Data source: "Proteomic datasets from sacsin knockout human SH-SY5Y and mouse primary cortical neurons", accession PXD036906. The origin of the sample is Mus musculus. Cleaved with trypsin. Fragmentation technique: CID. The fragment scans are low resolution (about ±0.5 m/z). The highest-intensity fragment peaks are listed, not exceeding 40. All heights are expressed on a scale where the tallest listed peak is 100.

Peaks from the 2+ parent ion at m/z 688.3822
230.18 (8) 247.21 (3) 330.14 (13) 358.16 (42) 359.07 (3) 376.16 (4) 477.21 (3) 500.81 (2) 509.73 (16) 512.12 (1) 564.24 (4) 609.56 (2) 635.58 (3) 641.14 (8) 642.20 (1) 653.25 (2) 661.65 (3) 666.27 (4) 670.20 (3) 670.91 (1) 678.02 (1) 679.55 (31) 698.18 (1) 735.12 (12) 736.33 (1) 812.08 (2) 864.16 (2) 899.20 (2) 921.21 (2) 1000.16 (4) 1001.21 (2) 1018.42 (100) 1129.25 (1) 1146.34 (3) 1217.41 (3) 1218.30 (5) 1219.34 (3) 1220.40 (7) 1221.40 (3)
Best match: [+229.1629]-QPGEGNSTK[+229.1629] [very high]
PTMs: a TMT 6/10/11-plex tag on the N-terminus and a TMT 6/10/11-plex tag on K9
Error: -0.8 ppm
Explained intensity: 76%
Cleavages seen: 6 of 8
From protein: A-kinase anchor protein 7 isoform alpha (Akap7, O55074)
Position in protein: 57-65
Observed mass: 1374.750 Da
Residues whose order the peaks leave open: P2-E4
Assigned peaks: 330.14 -> a1, 358.16 -> b1, 376.16 -> y1, 477.21 -> y2, 509.73 -> y8 2+, 564.24 -> y3, 641.14 -> b4, 642.20 -> b4 iso1, 670.20 -> a5, 679.55 -> p-H2O 2+, 698.18 -> b5, 735.12 -> y5, 1018.42 -> y8